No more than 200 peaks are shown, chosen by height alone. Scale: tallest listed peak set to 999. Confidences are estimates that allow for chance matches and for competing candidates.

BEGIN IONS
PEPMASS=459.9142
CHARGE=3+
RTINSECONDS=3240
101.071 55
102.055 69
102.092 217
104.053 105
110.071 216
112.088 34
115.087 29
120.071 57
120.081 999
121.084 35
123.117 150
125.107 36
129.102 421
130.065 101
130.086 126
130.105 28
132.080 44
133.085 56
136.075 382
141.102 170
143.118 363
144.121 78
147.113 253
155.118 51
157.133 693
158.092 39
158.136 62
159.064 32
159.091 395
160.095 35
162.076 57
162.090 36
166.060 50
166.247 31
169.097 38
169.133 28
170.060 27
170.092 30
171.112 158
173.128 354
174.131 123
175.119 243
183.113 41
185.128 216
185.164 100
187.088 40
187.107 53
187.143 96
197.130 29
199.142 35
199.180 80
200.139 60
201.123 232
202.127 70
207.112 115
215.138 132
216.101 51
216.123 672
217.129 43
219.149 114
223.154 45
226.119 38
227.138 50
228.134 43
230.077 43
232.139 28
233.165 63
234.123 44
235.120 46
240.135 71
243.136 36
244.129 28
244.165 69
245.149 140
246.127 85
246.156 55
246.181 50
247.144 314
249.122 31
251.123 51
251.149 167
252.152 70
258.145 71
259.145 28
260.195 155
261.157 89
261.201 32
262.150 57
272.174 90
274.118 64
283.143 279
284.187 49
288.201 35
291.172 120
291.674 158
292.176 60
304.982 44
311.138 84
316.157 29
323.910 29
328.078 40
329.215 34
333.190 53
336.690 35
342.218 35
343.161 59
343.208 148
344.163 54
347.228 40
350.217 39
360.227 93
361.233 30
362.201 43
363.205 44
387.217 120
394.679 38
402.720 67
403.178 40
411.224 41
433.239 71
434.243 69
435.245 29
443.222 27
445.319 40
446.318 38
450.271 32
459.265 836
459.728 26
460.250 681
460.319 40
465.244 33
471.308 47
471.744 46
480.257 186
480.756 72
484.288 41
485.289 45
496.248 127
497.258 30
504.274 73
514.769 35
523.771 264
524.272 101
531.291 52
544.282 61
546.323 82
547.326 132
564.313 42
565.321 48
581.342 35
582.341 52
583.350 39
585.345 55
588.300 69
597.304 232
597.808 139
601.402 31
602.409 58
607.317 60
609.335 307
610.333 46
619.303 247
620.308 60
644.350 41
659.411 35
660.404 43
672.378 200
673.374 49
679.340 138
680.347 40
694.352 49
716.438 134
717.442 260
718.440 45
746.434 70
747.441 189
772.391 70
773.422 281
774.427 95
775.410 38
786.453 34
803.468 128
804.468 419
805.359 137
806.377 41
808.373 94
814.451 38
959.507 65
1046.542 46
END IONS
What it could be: {"ALFSWTSNKPAR": 0.99}
PTMs: none
Chemical formula: C63H96N18O17
Calculated monoisotopic mass: 1376.7201 Da
Matched intensity: 25%
Observed mass: 1376.721 Da
Order taken from the database: A1-L2
Peaks accounted for:
120.081	imm F
157.133	a2
159.091	imm W
773.422	y7
523.771	y9²⁺
175.119	y1
597.304	y10²⁺
185.128	b2
672.378	y6
480.257	y8²⁺
343.208	y3
597.808	y10²⁺ M+1
387.217	y7²⁺
524.272	y9²⁺ M+1
774.427	y7 M+1
480.756	y8²⁺ M+1
588.300	y10-H2O²⁺
959.507	y8
158.136	a2 M+1
246.156	y2
585.345	y5
471.308	y4
1046.542	y9
471.744	y8-NH3²⁺
158.092	y1-NH3
160.095	imm W M+1
514.769	y9-H2O²⁺
121.084	imm F M+1
336.690	y6²⁺
112.088	imm R-NH3

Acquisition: Protease used: trypsin. The instrument was Q Exactive HF-X, and the fragmentation method was HCD.